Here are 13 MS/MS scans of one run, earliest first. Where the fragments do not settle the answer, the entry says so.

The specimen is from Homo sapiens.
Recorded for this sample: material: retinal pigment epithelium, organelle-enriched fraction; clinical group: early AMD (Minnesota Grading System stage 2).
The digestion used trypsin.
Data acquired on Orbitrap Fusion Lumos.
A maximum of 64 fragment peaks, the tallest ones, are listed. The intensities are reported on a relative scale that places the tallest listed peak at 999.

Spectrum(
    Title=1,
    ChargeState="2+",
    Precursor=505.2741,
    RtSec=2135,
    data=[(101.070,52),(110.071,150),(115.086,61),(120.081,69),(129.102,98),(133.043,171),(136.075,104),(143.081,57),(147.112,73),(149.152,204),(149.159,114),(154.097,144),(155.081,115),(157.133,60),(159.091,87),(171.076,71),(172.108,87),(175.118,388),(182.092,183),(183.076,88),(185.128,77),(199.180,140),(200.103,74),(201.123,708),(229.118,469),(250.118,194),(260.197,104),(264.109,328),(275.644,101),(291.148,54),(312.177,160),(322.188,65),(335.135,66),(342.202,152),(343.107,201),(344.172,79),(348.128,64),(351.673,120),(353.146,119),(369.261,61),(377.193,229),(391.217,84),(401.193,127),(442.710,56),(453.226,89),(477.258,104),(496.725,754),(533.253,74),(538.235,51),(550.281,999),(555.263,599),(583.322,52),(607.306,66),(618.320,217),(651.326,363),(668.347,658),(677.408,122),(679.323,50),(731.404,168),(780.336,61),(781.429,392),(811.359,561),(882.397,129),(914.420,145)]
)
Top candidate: VEILNEHR
Reliability: 65%
Other candidates: nothing close
Fragment matches: {"Imm-H": 110.071, "y1": 175.118, "a2": 201.123, "b2": 229.118, "y2": 312.177, "b3": 342.202, "y6^2+": 391.217, "y4-NH3": 538.235, "y4": 555.263, "y5": 668.347, "y6": 781.429}

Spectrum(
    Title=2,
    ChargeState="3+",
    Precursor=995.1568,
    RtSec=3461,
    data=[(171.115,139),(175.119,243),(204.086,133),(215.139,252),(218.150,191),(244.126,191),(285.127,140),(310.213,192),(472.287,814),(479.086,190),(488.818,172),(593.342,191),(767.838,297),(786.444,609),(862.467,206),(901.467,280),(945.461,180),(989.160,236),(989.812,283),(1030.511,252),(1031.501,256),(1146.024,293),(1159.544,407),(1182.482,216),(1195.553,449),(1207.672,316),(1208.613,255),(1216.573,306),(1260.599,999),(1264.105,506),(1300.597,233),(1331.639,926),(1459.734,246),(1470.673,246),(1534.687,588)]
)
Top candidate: LTLQHVNSNQC[Carbamidomethyl]LDKATEEDSQVPSIR via the M+1 peak
Reliability: 99%
Other candidates: nothing close
Elemental formula: C123H204N38O46S; Share of listed intensity explained: 62%; Protein's organism: Homo sapiens
Fragment matches: {"y1": 175.119, "b2": 215.139, "DK internal": 244.126, "b3-H2O": 310.213, "y4": 472.287, "b5": 593.342, "y7": 786.444, "y8": 901.467, "precursor-NH3^3+": 989.160, "y9": 1030.511, "y20^2+": 1146.024, "y10": 1159.544, "y21^2+": 1195.553, "y11": 1260.599, "y22^2+": 1264.105, "y12": 1331.639, "y13": 1459.734}

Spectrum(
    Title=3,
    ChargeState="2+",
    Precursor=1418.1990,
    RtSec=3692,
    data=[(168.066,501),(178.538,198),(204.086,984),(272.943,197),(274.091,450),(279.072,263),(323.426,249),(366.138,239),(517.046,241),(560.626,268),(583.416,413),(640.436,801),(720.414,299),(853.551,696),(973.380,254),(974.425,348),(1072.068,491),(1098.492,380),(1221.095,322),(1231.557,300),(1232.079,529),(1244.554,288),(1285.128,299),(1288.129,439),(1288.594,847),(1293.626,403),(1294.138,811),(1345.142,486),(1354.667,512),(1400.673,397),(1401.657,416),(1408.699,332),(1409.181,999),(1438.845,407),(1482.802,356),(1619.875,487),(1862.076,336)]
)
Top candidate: TFPAC[Carbamidomethyl]DGSHNKHNELTGDNVGPLILK via the M+1 peak
Reliability: 90%
Other candidates: nothing close
Elemental formula: C122H192N36O40S; Share of listed intensity explained: 41%; Protein's organism: Homo sapiens
Fragment matches: {"y5": 583.416, "y6": 640.436, "y8": 853.551, "b9": 973.380, "y20^2+": 1072.068, "b23^2+": 1231.557, "y24-NH3^2+": 1285.128, "y24^2+": 1293.626, "y24^2+ isotope": 1294.138, "precursor-H2O^2+": 1408.699, "precursor-NH3^2+": 1409.181, "y14": 1482.802, "y15": 1619.875}

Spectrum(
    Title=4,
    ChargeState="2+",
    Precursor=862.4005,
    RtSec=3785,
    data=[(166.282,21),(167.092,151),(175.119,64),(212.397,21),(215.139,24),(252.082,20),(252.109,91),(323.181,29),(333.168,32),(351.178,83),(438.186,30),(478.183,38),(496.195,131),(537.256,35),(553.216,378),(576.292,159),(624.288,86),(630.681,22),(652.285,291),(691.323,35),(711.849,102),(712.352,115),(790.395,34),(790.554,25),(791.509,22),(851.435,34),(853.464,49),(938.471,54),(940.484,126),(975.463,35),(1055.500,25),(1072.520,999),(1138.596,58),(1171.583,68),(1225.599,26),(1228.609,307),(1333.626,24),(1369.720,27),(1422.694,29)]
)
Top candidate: DWH[Carbamidomethyl]GVPGQVDAAMAGR
Reliability: 75%
Other candidates: nothing close
Fragment matches: {"y1": 175.119, "H[Carbamidomethyl]G internal": 252.109, "H[Carbamidomethyl]GV internal": 351.178, "WH[Carbamidomethyl]G internal": 438.186, "b3-H2O": 478.183, "b3": 496.195, "WH[Carbamidomethyl]GV internal": 537.256, "b4": 553.216, "y6": 576.292, "a5": 624.288, "b5": 652.285, "y7": 691.323, "y14^2+": 711.849, "y14^2+ isotope": 712.352, "y8": 790.395, "y10": 975.463, "y11-NH3": 1055.500, "y11": 1072.520, "y12": 1171.583, "y13": 1228.609, "y14": 1422.694}

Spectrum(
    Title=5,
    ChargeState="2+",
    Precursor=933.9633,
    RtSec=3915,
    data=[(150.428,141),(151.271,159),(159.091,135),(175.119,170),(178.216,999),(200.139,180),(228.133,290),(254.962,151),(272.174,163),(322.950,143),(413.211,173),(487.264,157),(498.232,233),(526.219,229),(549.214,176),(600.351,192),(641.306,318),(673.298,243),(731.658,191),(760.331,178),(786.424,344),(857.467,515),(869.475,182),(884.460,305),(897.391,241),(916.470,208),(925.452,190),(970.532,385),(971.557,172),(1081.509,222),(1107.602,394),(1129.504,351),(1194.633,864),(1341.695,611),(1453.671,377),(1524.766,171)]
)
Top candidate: SVDSHFSHLAWINTPR
Reliability: 99%
Other candidates: nothing close
Elemental formula: C84H123N25O24; Precursor error: -2.8 ppm; Share of listed intensity explained: 58%; Protein's organism: Homo sapiens; Specificity: one end was not made by the enzyme
Fragment matches: {"Imm-W": 159.091, "y1": 175.119, "IN-CO internal": 200.139, "IN internal": 228.133, "y2": 272.174, "y4": 487.264, "a5": 498.232, "b5": 526.219, "y5": 600.351, "b6": 673.298, "b7": 760.331, "y6": 786.424, "y7": 857.467, "b8": 897.391, "precursor-NH3^2+": 925.452, "y8": 970.532, "b10": 1081.509, "y9": 1107.602, "y10": 1194.633, "y11": 1341.695}

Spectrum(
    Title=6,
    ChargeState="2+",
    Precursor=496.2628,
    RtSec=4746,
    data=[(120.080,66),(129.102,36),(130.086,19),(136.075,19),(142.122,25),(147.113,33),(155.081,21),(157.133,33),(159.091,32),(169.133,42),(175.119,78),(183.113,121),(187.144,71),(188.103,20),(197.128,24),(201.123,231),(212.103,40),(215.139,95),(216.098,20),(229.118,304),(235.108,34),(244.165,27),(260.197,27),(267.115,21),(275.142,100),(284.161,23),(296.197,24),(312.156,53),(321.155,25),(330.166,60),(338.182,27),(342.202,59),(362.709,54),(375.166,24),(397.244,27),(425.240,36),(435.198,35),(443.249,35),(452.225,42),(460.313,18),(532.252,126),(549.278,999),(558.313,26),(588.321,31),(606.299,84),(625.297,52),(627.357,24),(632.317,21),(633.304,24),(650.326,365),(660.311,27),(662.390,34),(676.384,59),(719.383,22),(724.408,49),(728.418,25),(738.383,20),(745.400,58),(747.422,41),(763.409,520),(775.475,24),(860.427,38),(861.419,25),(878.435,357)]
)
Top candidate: LDLTPNYR
Reliability: 99%
Other candidates: nothing close
Elemental formula: C44H70N12O14; Precursor error: -2.4 ppm; Share of listed intensity explained: 75%; Protein's organism: Homo sapiens; Specificity: one end was not made by the enzyme
Fragment matches: {"Imm-Y": 136.075, "y1": 175.119, "LT-CO internal": 187.144, "LT-H2O internal": 197.128, "a2": 201.123, "PN internal": 212.103, "LT internal": 215.139, "b2": 229.118, "y4^2+": 275.142, "DLT-H2O internal": 312.156, "y2-NH3": 321.155, "DLT internal": 330.166, "y2": 338.182, "b3": 342.202, "PNY internal": 375.166, "b4-H2O": 425.240, "y3-NH3": 435.198, "b4": 443.249, "y3": 452.225, "y4-NH3": 532.252, "y4": 549.278, "y5-H2O": 632.317, "y5-NH3": 633.304, "y5": 650.326, "y6-H2O": 745.400, "y6": 763.409, "y7-H2O": 860.427, "y7": 878.435}

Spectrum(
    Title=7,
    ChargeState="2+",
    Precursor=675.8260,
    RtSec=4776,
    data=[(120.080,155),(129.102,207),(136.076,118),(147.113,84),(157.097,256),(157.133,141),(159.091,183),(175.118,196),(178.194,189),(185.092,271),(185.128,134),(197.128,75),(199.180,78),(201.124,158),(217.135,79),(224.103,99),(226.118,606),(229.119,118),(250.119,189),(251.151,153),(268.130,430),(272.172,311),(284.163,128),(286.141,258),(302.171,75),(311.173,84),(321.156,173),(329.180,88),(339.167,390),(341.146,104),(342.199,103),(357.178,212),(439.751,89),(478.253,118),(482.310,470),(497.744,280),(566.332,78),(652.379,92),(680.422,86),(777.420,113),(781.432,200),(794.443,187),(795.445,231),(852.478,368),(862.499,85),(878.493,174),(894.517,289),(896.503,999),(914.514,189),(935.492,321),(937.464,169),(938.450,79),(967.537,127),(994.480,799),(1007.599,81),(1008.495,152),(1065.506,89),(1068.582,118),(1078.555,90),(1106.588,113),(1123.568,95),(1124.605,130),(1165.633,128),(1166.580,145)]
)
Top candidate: SPTAPFTS[Phospho]PLPR
Reliability: 85%
Other candidates: SPTAPFT[Phospho]SPLPR (confidence 10%)
The fragments leave the site open.
Elemental formula: C58H92N15O20P; Precursor error: -0.5 ppm; Share of listed intensity explained: 45%; Protein's organism: Homo sapiens
Fragment matches (best match): {"Imm-F": 120.080, "a2": 157.097, "y1": 175.118, "b2": 185.092, "b3-H2O": 268.130, "y2": 272.172, "b3": 286.141, "b4-H2O": 339.167, "b4": 357.178, "y4": 482.310, "y8^2+": 497.744, "y6-H3PO4": 652.379, "y8-H3PO4": 896.503, "y9-H3PO4": 967.537, "y8": 994.480, "y9": 1065.506, "y10-H3PO4": 1068.582, "b11-H3PO4": 1078.555, "y11-H3PO4": 1165.633}

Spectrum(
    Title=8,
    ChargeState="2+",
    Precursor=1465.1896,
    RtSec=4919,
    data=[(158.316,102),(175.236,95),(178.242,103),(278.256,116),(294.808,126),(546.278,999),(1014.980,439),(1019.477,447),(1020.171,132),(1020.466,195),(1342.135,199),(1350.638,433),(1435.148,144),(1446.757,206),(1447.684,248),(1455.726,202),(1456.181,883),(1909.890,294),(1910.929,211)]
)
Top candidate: IDSLLENDRQQTHMLDVMQDHFSR via the M+1 peak
Reliability: 60%
Other candidates: nothing close
Fragment matches: {"y4": 546.278, "y16^2+": 1014.980, "y8": 1019.477, "y22-NH3^2+": 1342.135, "y22^2+": 1350.638, "precursor-NH3^2+": 1456.181, "b16": 1909.890}

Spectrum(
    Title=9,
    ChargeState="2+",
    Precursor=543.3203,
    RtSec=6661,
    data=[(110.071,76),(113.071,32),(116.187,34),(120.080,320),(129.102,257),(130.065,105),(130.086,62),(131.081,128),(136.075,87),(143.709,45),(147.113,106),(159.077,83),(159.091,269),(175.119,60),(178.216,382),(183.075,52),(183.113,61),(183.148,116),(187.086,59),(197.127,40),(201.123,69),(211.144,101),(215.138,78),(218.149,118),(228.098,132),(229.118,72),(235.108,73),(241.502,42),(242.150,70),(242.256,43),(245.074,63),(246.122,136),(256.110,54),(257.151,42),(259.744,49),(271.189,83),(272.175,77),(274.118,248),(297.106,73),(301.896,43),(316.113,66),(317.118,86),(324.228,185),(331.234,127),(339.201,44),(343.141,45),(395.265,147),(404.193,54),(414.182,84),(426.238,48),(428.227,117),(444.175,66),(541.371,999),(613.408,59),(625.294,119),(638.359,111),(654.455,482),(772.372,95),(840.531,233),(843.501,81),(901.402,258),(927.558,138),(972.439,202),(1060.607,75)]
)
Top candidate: ASSWLPLLAK
Reliability: 99%
Other candidates: nothing close
Elemental formula: C52H84N12O13; Precursor error: -1.9 ppm; Share of listed intensity explained: 47%; Protein's organism: Homo sapiens; Specificity: one end was not made by the enzyme
Fragment matches: {"y1-H2O": 129.102, "y1-NH3": 130.086, "a2": 131.081, "y1": 147.113, "b2": 159.077, "Imm-W": 159.091, "y2-NH3": 201.123, "y2": 218.149, "b3-H2O": 228.098, "y5^2+": 271.189, "LPL internal": 324.228, "y3": 331.234, "PLLA internal": 395.265, "b4-H2O": 414.182, "y5": 541.371, "y6": 654.455, "y7": 840.531, "y8": 927.558}

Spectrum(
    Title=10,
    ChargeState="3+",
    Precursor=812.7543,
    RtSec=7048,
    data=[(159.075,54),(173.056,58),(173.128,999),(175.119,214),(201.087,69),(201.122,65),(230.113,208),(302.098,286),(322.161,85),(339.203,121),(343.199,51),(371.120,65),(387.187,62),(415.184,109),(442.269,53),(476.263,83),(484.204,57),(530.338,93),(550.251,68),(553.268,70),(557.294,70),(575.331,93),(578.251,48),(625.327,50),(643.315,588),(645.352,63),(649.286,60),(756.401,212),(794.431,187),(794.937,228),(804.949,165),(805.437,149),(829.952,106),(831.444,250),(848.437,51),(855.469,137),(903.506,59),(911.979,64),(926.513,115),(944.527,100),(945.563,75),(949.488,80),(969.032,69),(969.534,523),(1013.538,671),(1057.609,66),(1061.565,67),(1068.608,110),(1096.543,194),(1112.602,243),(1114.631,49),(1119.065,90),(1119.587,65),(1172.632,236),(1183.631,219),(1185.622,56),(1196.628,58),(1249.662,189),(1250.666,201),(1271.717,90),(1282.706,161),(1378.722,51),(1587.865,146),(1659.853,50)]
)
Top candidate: SIN[Deamidated]GELYAPLQHVSAVLPGGAADR
Reliability: 90%
Other candidates: nothing close
Elemental formula: C107H170N30O35; Precursor error: -1.4 ppm; Share of listed intensity explained: 56%; Protein's organism: Homo sapiens
Fragment matches: {"SA internal": 159.075, "N[Deamidated]G internal": 173.056, "a2": 173.128, "y1": 175.119, "b2": 201.122, "N[Deamidated]GE internal": 302.098, "y7^2+": 322.161, "PLQ internal": 339.203, "IN[Deamidated]GE internal": 415.184, "PLQH internal": 476.263, "b5-H2O": 484.204, "PLQHV internal": 575.331, "y7": 643.315, "y8": 756.401, "y16^2+": 794.431, "y16^2+ isotope": 794.937, "y17^2+": 829.952, "y9": 855.469, "y10": 926.513, "y11": 1013.538, "y12": 1112.602, "y13": 1249.662, "y13 isotope": 1250.666, "y16": 1587.865}

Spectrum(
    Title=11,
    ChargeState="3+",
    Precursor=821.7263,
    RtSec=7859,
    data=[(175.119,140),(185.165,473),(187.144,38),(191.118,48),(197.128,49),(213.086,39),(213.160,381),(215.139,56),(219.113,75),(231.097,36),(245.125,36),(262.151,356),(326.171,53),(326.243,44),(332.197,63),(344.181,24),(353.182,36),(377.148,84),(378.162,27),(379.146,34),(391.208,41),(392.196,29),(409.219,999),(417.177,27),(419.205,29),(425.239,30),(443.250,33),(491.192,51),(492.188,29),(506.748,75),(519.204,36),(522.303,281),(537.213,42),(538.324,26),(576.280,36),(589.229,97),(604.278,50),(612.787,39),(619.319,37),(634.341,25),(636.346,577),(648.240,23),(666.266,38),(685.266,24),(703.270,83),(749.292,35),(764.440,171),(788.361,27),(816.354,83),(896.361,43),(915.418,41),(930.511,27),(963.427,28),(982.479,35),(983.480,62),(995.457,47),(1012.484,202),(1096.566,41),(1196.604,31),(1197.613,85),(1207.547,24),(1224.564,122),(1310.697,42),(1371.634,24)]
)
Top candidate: IVITEFGTC[Carbamidomethyl]AFPDPC[Trioxidation]KNIFSR
Reliability: 80%
Other candidates: nothing close
Fragment matches: {"y1": 175.119, "a2": 185.165, "IT-CO internal": 187.144, "AF-CO internal": 191.118, "IT-H2O internal": 197.128, "PD internal": 213.086, "b2": 213.160, "IT internal": 215.139, "AF internal": 219.113, "TE internal": 231.097, "y2-NH3": 245.125, "y2": 262.151, "ITE-H2O internal": 326.171, "b3": 326.243, "ITE internal": 344.181, "PC[Trioxidation]K internal": 377.148, "y3-H2O": 391.208, "y3-NH3": 392.196, "y3": 409.219, "VITE internal": 443.250, "PC[Trioxidation]KN internal": 491.192, "y8^2+": 506.748, "y4": 522.303, "b5-H2O": 538.324, "PDPC[Trioxidation]K internal": 589.229, "y10-NH3^2+": 604.278, "y10^2+": 612.787, "y5-NH3": 619.319, "y5": 636.346, "PDPC[Trioxidation]KN internal": 703.270, "y6": 764.440, "y8-NH3": 995.457, "y8": 1012.484, "y10-NH3": 1207.547, "y10": 1224.564, "y11": 1371.634}

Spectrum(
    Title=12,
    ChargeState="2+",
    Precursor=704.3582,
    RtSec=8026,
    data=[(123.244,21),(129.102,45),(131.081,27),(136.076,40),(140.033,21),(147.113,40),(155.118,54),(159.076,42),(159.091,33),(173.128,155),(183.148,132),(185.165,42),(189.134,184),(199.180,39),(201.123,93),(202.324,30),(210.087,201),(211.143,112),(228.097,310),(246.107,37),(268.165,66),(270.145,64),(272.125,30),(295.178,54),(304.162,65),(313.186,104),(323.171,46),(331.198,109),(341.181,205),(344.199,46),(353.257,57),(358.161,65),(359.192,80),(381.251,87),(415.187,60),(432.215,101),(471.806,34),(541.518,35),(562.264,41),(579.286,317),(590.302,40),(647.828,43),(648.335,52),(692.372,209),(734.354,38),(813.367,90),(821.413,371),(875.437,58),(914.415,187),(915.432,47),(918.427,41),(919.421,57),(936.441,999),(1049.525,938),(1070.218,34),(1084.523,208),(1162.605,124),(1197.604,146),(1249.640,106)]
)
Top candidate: ASSIIDELFQDR[Methyl]
Reliability: 90%
Other candidates: nothing close
Elemental formula: C61H98N16O22; Precursor error: -1.6 ppm; Share of listed intensity explained: 66%; Protein's organism: Homo sapiens
Fragment matches: {"a2": 131.081, "b2": 159.076, "SI-CO internal": 173.128, "y1": 189.134, "SI internal": 201.123, "b3-H2O": 228.097, "b3": 246.107, "y2": 304.162, "a4": 331.198, "b4-H2O": 341.181, "IDE internal": 358.161, "b4": 359.192, "y3": 432.215, "y4-NH3": 562.264, "y4": 579.286, "y5": 692.372, "y6": 821.413, "y7-H2O": 918.427, "y7-NH3": 919.421, "y7": 936.441, "y8": 1049.525, "y9": 1162.605, "y10": 1249.640}

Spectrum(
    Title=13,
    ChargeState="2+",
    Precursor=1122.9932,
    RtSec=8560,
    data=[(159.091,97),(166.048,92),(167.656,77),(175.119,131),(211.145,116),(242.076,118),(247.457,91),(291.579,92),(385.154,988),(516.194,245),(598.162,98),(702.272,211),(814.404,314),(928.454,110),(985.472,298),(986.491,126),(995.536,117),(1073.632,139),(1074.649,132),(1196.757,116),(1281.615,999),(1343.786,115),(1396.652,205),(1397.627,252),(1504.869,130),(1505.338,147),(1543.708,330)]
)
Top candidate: C[Carbamidomethyl]IQ[Ammonia-loss]MWFDPAQGNPNEEVAR
Reliability: 75%
Other candidates: nothing close
Fragment matches: {"Imm-W": 159.091, "y1": 175.119, "b3": 385.154, "b4": 516.194, "b5": 702.272, "y7": 814.404, "y8": 928.454, "y9": 985.472, "y12": 1281.615, "y13": 1396.652, "y14": 1543.708}